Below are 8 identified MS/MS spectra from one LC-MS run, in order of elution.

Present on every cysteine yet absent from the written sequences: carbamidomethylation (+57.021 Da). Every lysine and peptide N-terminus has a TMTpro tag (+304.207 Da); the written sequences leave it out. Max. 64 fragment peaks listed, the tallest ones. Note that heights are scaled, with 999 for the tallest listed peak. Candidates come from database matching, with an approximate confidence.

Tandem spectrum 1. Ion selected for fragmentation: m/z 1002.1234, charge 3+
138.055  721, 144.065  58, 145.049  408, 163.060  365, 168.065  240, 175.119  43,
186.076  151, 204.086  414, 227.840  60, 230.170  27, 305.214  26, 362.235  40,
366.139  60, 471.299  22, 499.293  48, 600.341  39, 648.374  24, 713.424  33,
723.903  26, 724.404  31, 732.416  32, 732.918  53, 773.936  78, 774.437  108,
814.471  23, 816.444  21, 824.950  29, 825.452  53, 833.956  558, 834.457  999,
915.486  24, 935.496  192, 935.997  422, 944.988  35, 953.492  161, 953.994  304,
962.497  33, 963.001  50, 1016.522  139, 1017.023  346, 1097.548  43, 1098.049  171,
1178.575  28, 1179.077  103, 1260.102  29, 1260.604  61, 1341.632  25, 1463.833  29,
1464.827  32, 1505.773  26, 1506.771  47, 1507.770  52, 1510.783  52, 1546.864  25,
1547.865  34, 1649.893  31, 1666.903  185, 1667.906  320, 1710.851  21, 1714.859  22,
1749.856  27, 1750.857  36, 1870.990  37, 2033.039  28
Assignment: GHTLTLN(+1540.53)FTR
Estimated probability: 90%
Next best: none
Fragment assignments: Y1^2 M+1 = 834.457; HexNAc fragment oxonium = 138.055; Y1^2 = 833.956; Y2^2 M+1 = 935.997; HexNAc oxonium = 204.086; Y1 M+1 = 1667.906; HexNAc-2H2O oxonium = 168.065; Y2^2 = 935.496; Y1 = 1666.903; HexNAc-H2O oxonium = 186.076; Y3^2 = 1016.522; HexHexNAc oxonium = 366.139; HexNAc fragment oxonium = 144.065; Y0^2 M+1 = 732.918; b2 = 499.293; y1 = 175.119; Y4^2 = 1097.548; b1 = 362.235; b3 = 600.341; b4 = 713.424; Y0 M+1 = 1464.827; Y0^2 = 732.416; Y0 = 1463.833; Y5^2 = 1178.575; intact tag = 305.214; b5 = 814.471; a2 = 471.299

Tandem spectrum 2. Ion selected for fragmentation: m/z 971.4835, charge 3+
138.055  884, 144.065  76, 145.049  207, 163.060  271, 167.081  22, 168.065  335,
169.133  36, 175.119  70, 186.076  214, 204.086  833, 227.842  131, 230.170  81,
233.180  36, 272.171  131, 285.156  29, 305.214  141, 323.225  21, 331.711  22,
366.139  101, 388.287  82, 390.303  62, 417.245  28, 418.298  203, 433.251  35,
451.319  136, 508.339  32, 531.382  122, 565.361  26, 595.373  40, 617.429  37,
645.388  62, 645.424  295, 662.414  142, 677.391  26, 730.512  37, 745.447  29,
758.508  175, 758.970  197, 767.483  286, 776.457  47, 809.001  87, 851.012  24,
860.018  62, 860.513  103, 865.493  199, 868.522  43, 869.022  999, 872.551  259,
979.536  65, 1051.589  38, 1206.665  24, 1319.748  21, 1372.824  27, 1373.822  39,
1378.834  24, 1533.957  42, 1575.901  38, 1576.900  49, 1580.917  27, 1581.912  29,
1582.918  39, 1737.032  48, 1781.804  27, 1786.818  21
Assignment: LLNINPN(+1378.48)K
Estimated probability: 90%
Next best: none
Fragment assignments: Y1^2 = 869.022; HexNAc fragment oxonium = 138.055; HexNAc oxonium = 204.086; HexNAc-2H2O oxonium = 168.065; b3 = 645.424; Y0^2 = 767.483; b5 = 872.551; HexNAc-H2O oxonium = 186.076; b1 = 418.298; b4 = 758.508; y3 = 662.414; intact tag = 305.214; y1 = 451.319; b2 = 531.382; HexHexNAc oxonium = 366.139; HexNAc fragment oxonium = 144.065; y3-NH3 = 645.388; a1 = 390.303; Y1 = 1737.032; y4 = 776.457; Y0 = 1533.957; Y3^2 = 1051.589; a4 = 730.512; a3 = 617.429; y2 = 565.361; y3^2 = 331.711

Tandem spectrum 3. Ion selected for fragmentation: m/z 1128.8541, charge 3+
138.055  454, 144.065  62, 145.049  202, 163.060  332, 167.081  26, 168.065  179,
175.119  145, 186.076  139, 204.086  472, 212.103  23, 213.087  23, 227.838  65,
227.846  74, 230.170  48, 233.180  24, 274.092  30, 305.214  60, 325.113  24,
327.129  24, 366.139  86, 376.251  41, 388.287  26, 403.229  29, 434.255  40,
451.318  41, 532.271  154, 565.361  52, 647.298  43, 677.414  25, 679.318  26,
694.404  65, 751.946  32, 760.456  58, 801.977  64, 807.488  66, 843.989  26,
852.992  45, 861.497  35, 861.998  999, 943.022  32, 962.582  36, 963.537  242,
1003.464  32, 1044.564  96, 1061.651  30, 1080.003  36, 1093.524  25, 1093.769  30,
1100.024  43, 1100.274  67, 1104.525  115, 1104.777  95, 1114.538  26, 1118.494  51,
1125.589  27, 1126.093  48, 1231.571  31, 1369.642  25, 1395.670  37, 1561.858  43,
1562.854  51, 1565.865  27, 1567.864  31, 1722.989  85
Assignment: ATLSTLAVAVN(+1864.63)R
Estimated probability: 90%
Next best: none
Fragment assignments: Y1^2 = 861.998; HexNAc oxonium = 204.086; HexNAc fragment oxonium = 138.055; Y2^2 = 963.537; HexNAc-2H2O oxonium = 168.065; y1 = 175.119; HexNAc-H2O oxonium = 186.076; Y3^2 = 1044.564; HexHexNAc oxonium = 366.139; Y1 = 1722.989; HexNAc fragment oxonium = 144.065; intact tag = 305.214; b5-H2O = 760.456; Y4^2 M+1 = 1126.093; b1 = 376.251; b7 = 962.582; b8 = 1061.651; Y4^2 = 1125.589; b4 = 677.414

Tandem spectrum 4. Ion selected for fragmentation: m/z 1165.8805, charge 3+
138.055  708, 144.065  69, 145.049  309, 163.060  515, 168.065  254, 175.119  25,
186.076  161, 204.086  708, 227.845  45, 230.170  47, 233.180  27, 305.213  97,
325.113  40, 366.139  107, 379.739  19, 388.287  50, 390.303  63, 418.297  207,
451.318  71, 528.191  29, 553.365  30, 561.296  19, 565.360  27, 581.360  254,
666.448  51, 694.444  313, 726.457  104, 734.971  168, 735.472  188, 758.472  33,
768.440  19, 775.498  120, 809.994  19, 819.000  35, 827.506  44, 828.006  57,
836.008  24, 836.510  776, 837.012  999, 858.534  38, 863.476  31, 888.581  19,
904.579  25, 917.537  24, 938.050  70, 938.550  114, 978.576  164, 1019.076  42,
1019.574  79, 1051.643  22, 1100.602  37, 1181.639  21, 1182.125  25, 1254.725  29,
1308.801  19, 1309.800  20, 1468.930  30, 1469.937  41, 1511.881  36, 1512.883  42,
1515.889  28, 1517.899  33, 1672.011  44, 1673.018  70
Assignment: IYIPLN(+2026.69)K
Estimated probability: 90%
Next best: none
Fragment assignments: Y1^2 M+1 = 837.012; Y1^2 = 836.510; HexNAc fragment oxonium = 138.055; HexNAc oxonium = 204.086; b3 = 694.444; b2 = 581.360; HexNAc-2H2O oxonium = 168.065; b1 = 418.297; Y0^2 M+1 = 735.472; Y0^2 = 734.971; HexNAc-H2O oxonium = 186.076; y4 = 775.498; Y2^2 M+1 = 938.550; HexHexNAc oxonium = 366.139; intact tag = 305.213; Y3^2 M+1 = 1019.574; y1 = 451.318; Y2^2 = 938.050; Y1 M+1 = 1673.018; HexNAc fragment oxonium = 144.065; a1 = 390.303; a3 = 666.448; Y1 = 1672.011; Y3^2 = 1019.076; Y0 M+1 = 1469.937; y4-NH3 = 758.472; Y0 = 1468.930; a2 = 553.365; Hex2HexNAc oxonium = 528.191; y2 = 565.360; b5 = 904.579; y6 = 1051.643; y5 = 888.581; y4-NH3^2 = 379.739

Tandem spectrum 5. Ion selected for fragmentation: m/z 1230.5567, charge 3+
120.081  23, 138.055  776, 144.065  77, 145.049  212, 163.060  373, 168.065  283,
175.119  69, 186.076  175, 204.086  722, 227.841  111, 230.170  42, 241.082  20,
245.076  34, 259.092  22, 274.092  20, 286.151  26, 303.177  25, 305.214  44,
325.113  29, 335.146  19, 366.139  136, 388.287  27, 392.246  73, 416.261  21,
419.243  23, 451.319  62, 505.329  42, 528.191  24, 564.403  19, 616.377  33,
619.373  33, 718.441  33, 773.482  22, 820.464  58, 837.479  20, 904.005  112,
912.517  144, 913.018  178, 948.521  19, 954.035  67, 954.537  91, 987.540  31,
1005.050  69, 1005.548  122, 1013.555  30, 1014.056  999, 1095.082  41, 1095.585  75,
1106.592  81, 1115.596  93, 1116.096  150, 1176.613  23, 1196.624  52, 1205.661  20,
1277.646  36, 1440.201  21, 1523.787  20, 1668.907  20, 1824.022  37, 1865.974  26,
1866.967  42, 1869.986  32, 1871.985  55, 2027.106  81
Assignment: SIN(+1864.63)VTGQGFSLIQR at M+1
Estimated probability: 90%
Next best: none
Fragment assignments: Y1^2 = 1014.056; HexNAc fragment oxonium = 138.055; HexNAc oxonium = 204.086; HexNAc-2H2O oxonium = 168.065; Y0^2 M+1 = 913.018; HexNAc-H2O oxonium = 186.076; Y2^2 M+1 = 1116.096; Y0^2 = 912.517; HexHexNAc oxonium = 366.139; y9 = 1005.548; Y2^2 = 1115.596; Y1 = 2027.106; y10 = 1106.592; HexNAc fragment oxonium = 144.065; b1 = 392.246; y1 = 175.119; y7 = 820.464; Y3^2 = 1196.624; intact tag = 305.214; b2 = 505.329; Y0 = 1824.022; Y4^2 = 1277.646; b3 = 619.373; b4 = 718.441; y5 = 616.377; b7-NH3 = 987.540; y2-NH3 = 286.151; y2 = 303.177; Hex2HexNAc oxonium = 528.191; immonium F = 120.081; y3 = 416.261; y11 = 1205.661; y8 = 948.521

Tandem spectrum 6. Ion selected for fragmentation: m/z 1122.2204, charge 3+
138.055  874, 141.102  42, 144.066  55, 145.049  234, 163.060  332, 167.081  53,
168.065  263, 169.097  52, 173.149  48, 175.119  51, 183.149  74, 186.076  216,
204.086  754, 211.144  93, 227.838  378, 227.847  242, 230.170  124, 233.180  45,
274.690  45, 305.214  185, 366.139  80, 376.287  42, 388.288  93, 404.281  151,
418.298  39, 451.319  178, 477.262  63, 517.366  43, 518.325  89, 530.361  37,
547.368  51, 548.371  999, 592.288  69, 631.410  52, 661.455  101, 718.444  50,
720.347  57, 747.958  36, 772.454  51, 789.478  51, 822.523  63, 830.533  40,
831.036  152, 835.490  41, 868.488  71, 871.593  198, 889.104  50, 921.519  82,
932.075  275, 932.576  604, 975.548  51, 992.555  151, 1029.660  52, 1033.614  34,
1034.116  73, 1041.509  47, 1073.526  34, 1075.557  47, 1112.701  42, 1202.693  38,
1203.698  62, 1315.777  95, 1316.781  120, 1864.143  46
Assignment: VN(+1702.58)LSAPLLPK at M+2
Estimated probability: 90%
Next best: none
Fragment assignments: y2 = 548.371; HexNAc fragment oxonium = 138.055; HexNAc oxonium = 204.086; Y1^2 M+1 = 932.576; Y1^2 = 932.075; HexNAc-2H2O oxonium = 168.065; HexNAc-H2O oxonium = 186.076; y5 = 871.593; intact tag = 305.214; y1 = 451.319; Y0^2 M+1 = 831.036; b1 = 404.281; y3 = 661.455; PL internal = 211.144; b2 = 518.325; HexHexNAc oxonium = 366.139; PL-CO internal = 183.149; Y2^2 M+1 = 1034.116; HexNAc fragment oxonium = 144.066; b3 = 631.410; y7 = 1029.660; AP internal = 169.097; b5-NH3 = 772.454; b5 = 789.478; b4 = 718.444; y2^2 = 274.690; b8 = 1112.701; a1 = 376.287; AP-CO internal = 141.102; Y0^2 = 830.533; y2-H2O = 530.361; Y2^2 = 1033.614

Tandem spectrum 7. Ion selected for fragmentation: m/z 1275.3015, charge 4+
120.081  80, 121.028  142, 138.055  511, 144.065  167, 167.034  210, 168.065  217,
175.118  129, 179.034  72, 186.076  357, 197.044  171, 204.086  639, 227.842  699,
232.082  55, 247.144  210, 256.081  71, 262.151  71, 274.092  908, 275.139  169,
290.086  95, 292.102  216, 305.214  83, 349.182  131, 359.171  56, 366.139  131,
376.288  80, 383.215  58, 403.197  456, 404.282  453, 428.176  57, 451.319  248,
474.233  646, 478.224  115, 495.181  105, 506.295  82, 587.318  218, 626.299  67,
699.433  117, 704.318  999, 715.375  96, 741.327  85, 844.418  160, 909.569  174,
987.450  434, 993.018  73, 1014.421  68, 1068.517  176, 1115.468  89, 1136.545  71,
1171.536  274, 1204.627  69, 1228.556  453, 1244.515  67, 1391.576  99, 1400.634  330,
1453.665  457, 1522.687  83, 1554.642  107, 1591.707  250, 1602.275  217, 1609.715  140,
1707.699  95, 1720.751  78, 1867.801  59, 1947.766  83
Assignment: VPPTPLPTNDVDVYFETSADDNEHAR + O-linked sugar of composition HexNAc2Hex2NeuAc4 (+1894.646 Da) (site open)
Estimated probability: 90%
Next best: none
Fragment assignments: NeuAc-H2O oxonium = 274.092; HexNAc oxonium = 204.086; HexNAc fragment oxonium = 138.055; b1 = 404.282; HexNAc-H2O oxonium = 186.076; y25^2 = 1400.634; HexNAc-2H2O oxonium = 168.065; Y0^2 = 1602.275; NeuAc oxonium = 292.102; Y0^3 = 1068.517; b6 = 909.569; HexNAc fragment oxonium = 144.065; HexHexNAc oxonium = 366.139; y1 = 175.118; b4 = 699.433; y13 = 1554.642; y12 = 1391.576; y10 = 1115.468; y6 = 741.327; intact tag = 305.214; PPTPL internal = 506.295; immonium F = 120.081; a1 = 376.288; y9 = 1014.421; y11 = 1244.515; y5 = 626.299; y16 = 1867.801; y3 = 383.215; PTND internal = 428.176

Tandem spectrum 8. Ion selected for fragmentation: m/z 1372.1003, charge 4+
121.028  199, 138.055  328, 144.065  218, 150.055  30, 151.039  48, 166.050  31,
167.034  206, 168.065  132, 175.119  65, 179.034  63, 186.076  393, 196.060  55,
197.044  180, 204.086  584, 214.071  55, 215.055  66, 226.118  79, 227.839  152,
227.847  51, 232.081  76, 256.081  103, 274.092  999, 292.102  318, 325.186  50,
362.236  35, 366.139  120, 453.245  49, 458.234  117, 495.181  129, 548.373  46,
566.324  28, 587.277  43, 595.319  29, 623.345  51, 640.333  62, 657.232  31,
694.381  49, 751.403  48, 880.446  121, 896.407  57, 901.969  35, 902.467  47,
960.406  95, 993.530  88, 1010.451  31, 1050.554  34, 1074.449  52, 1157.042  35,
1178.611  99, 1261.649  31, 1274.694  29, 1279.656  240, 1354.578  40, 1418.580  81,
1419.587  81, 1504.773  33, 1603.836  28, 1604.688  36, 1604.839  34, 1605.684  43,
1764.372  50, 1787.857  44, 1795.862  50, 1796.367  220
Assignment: GFGGAGELGQTPQVQAALSVSQENPEM(+15.99)EGPER with O-linked sugar of composition HexNAc2Hex2NeuAc4 (+1894.646 Da); the site is not settled
Estimated probability: 90%
Next best: none
Fragment assignments: NeuAc-H2O oxonium = 274.092; HexNAc oxonium = 204.086; HexNAc-H2O oxonium = 186.076; HexNAc fragment oxonium = 138.055; NeuAc oxonium = 292.102; b11 = 1279.656; HexNAc fragment oxonium = 144.065; HexNAc-2H2O oxonium = 168.065; b7 = 880.446; HexHexNAc oxonium = 366.139; y4 = 458.234; b10 = 1178.611; y8 = 960.406; b8 = 993.530; y12 M+1 = 1419.587; y12 = 1418.580; PQ internal = 226.118; y1 = 175.119; y8-CH4SO = 896.407; y9 = 1074.449; b4 = 623.345; PQV internal = 325.186; Y0^2 = 1795.862; PQVQ internal = 453.245; b5 = 694.381; b6 = 751.403; y5 = 587.277; y14 M+1 = 1605.684; y12-CH4SO = 1354.578; y14 = 1604.688; b1 = 362.236; b14 M+1 = 1604.839; b9 = 1050.554; b13 = 1504.773; b11-H2O = 1261.649; y9-CH4SO = 1010.451; HexHexNAcNeuAc oxonium = 657.232; PQVQAA internal = 595.319; b3 = 566.324; b14 = 1603.836

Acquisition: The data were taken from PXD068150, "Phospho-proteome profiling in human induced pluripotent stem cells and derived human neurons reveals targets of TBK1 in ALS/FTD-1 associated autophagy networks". The sample analysed here came from Homo sapiens. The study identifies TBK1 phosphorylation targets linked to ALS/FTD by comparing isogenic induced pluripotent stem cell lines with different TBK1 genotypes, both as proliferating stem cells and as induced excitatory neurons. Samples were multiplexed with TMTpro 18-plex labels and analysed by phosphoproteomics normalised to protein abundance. Cell pellets lysed in guanidine HCl, reduced, alkylated, LysC/trypsin digested, TMTpro 18-plex labelled and pooled; TiO2 phosphopeptide enrichment with flow-through kept; high-pH reversed-phase fractionation; Orbitrap LC-MS/MS with HCD MS2. The sample: method: TMTpro 18-plex, Orbitrap HCD MS2. Protein cleavage by trypsin. The fragmentation method was HCD.